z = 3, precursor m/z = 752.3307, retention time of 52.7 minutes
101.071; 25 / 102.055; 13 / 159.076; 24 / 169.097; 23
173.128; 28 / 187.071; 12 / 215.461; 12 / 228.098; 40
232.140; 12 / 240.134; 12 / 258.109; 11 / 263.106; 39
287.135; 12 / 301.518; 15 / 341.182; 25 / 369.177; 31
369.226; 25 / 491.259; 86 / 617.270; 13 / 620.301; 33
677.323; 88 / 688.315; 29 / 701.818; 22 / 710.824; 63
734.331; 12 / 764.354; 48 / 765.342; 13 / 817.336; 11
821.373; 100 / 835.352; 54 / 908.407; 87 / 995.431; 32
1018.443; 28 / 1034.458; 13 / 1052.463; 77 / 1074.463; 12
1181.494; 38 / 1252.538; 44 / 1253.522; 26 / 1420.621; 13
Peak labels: y2 232.140, y5 491.259, y6 620.301, y7 677.323, y8 764.354, y9 821.373, y10 908.407, y11 995.431, y12 1052.463, y13 1181.494, y14 1252.538, y16 1420.621, y16++ 710.824, b2 159.076, b6 617.270, b7 688.315, b8 835.352, b11 1074.463, y12-H2O 1034.458, y16-H2O++ 701.818, b3-H2O 228.098, b4-H2O 341.182, b8-H2O 817.336, int PA 169.097, int EG 187.071, int PAA 240.134, int AEG 258.109, int PAAE 369.177, immonium E 102.055
Top candidate: ASSIEEAM(ox)PAAEGSSGSGEGTTGR [almost certain]
Modifications: oxidation on M8
Molecular formula: C87H143N27O41S
Monoisotopic mass: 2253.9655 Da
Explained intensity: 82%
Cleavages seen: 15 of 23
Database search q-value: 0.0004

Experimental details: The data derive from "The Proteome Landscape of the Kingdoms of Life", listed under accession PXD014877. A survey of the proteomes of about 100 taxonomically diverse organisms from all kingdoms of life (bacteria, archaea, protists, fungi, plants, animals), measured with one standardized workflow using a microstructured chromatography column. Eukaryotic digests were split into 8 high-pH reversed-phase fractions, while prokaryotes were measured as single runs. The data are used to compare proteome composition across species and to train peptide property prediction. Conditions of this sample: organism: Gallus gallus; fraction: high-pH fraction 7. Digestion enzyme: trypsin. Peptides were fragmented with HCD and the spectra were recorded on Q Exactive.